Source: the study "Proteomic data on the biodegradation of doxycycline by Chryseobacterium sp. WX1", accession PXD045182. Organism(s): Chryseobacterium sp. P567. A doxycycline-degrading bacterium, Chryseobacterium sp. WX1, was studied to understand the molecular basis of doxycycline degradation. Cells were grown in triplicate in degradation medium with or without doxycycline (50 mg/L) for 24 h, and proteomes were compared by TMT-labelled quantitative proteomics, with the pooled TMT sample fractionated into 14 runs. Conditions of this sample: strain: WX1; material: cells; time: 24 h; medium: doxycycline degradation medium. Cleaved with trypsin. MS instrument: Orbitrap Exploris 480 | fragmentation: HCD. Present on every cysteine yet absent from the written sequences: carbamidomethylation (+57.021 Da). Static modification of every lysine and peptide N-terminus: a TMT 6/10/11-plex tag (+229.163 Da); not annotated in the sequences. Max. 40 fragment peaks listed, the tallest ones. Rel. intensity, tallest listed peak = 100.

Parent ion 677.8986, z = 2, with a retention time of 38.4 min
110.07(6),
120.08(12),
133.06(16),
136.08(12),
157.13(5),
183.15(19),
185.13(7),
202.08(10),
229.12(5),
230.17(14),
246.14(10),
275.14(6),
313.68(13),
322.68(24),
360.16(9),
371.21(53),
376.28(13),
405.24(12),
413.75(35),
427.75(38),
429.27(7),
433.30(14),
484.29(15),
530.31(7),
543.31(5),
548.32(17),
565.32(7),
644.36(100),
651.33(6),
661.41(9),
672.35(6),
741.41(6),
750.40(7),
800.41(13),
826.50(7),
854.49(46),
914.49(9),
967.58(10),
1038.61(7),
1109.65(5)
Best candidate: AQTNPIIAALN
Reliability: firm
Elemental formula: C57[13C]4H104N15[15N]O18
Backbone bonds with an ion: 9 of 10
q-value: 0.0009
From protein: Gliding motility-associated C-terminal domain-containing protein (EU348_17510, A0A411DR69)
Position in protein: 445-455
Neutral mass: 1353.783 Da
Peptide ends: one end was not made by the enzyme
Order taken from the database: A1-Q2
Fragment annotation: b4 at 644.36, b6 at 854.49, y1 at 133.06, tag ion at 230.17, y2 at 246.14, b7 at 967.58, b8 at 1038.61, a6 at 826.50, b3 at 530.31, b2 at 429.27, b5 at 741.41, y2-17 at 229.12, b9 at 1109.65